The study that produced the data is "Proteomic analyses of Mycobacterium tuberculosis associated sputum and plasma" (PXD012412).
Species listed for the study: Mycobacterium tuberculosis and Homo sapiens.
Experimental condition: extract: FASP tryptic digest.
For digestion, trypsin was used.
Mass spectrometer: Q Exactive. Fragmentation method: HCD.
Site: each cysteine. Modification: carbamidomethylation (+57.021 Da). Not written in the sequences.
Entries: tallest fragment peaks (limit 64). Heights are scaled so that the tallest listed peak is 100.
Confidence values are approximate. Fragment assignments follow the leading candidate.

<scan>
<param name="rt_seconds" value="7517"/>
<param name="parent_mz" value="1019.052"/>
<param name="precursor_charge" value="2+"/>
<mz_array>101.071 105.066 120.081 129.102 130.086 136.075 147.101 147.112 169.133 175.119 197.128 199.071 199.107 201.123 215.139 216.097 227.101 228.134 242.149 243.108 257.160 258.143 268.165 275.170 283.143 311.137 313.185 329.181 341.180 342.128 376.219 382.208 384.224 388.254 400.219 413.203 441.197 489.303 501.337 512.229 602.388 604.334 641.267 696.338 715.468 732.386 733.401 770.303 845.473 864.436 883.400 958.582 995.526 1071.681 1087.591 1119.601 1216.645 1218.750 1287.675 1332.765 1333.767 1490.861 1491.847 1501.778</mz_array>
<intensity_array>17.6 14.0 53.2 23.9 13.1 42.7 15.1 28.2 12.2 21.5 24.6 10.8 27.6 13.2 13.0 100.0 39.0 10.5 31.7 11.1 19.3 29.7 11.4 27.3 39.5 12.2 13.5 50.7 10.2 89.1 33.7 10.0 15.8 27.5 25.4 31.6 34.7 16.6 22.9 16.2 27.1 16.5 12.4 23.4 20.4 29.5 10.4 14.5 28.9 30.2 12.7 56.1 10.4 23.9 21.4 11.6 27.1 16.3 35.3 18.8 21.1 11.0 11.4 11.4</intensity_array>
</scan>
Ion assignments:
- immonium Q, 101.071
- immonium F, 120.081
- y1-H2O, 129.102
- y1-NH3, 130.086
- y1, 147.112
- b2-NH3, 199.071
- b2, 216.097
- y2-H2O, 257.160
- y2-NH3, 258.143
- y2, 275.170
- QLA internal, 313.185
- b3, 329.181
- b4-H2O, 382.208
- y3, 388.254
- b4, 400.219
- y4, 501.337
- y5, 602.388
- y6, 715.468
- y9, 958.582
- y10, 1071.681
- y11, 1218.750
- y14, 1490.861
Call: SQLAM(+15.99)SANFLGSVLTLLQK, probability 99%
Modifications: oxidation on M5
Elemental formula: C90H153N23O28S
Calculated mass: 2036.0976 Da
Backbone bonds with an ion: 13 of 18
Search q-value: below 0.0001
Protein's organism: Homo sapiens
Order taken from the database: S1-Q2, S6-N8, G11-V13